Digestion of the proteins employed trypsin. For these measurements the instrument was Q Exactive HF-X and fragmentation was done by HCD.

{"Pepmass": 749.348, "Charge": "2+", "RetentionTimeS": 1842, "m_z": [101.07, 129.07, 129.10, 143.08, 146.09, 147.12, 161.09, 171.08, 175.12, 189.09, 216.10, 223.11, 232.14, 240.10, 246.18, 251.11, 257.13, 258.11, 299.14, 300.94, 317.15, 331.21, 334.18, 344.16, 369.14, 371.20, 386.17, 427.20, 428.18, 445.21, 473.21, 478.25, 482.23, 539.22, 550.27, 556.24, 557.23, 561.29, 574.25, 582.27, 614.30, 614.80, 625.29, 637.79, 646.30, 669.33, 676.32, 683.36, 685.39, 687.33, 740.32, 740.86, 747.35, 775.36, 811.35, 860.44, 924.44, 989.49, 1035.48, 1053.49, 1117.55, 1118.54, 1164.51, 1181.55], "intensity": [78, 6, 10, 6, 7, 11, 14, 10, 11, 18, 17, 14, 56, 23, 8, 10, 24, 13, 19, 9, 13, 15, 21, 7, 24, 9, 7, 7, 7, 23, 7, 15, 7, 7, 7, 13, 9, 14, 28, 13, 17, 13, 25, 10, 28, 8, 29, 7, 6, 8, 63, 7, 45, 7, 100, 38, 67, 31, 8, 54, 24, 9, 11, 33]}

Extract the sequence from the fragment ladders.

A neutral mass of 1496.681 Da follows from the precursor at m/z 749.348 with charge 2+.

y series, C-terminal end first, starting from the mass of water plus a proton (19.018):
y1 175.12: +156.10 = R
y2 232.14: +57.02 = G
y3 331.21: +99.07 = V
y4 478.25: +147.04 = M(+15.99)
y5 625.29: +147.04 = M(+15.99)
y6 740.32: +115.03 = D
y7 811.35: +71.03 = A
y8 924.44: +113.09 = L/I
y9 1053.49: +129.05 = E
y10 1181.55: +128.06 = Q
From the final y ion to the full peptide (MH+): 316.14 = a gap, perhaps C(+57.02) + R

In the b series, reading runs from the N-terminus and begins at a proton (1.007):
b2 189.09: +188.08 = a gap, perhaps S + T
b3 317.15: +128.06 = Q
b4 445.21: +128.06 = Q
b5 574.25: +129.04 = E
b6 687.33: +113.08 = L/I

Together the steps give (188.08 Da)QQELADM[Oxidation]M[Oxidation]VGR, with each open stretch written as its mass. Each L may be isoleucine.

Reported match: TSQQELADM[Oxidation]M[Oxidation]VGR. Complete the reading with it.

TS accounts for the 188.08 gap (calc. 188.080).
The peptide's calculated mass is 1496.660 Da.

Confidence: confident, 99%
Peak identities:
- 811.35: y7
- 101.07: imm(Q)
- 924.44: y8
- 740.32: y6
- 232.14: y2
- 1053.49: y9
- 747.35: y7-CH4SO
- 860.44: y8-CH4SO
- 1181.55: y10
- 989.49: y9-CH4SO
- 676.32: y6-CH4SO
- 646.30: y11-H2O++
- 574.25: b5
- 625.29: y5
- 257.13: internal QQ
- 1117.55: y10-CH4SO
- 240.10: internal QE-H2O
- 445.21: b4
- 299.14: b3-H2O
- 189.09: b2
- 216.10: internal SQ
- 331.21: y3
- 478.25: y4
- 561.29: y5-CH4SO
- 161.09: a2
- 582.27: y10-H2O++
- 556.24: b5-H2O
- 258.11: internal QE
- 317.15: b3
- 1164.51: y10-NH3
- 175.12: y1
- 171.08: b2-H2O
- 371.20: internal QEL
- 557.23: b5-NH3
- 687.33: b6
- 1035.48: y9-H2O
- 669.33: b6-H2O
- 344.16: internal SQQ
- 473.21: internal SQQE
- 428.18: b4-NH3
- 386.17: internal QQE
- 427.20: b4-H2O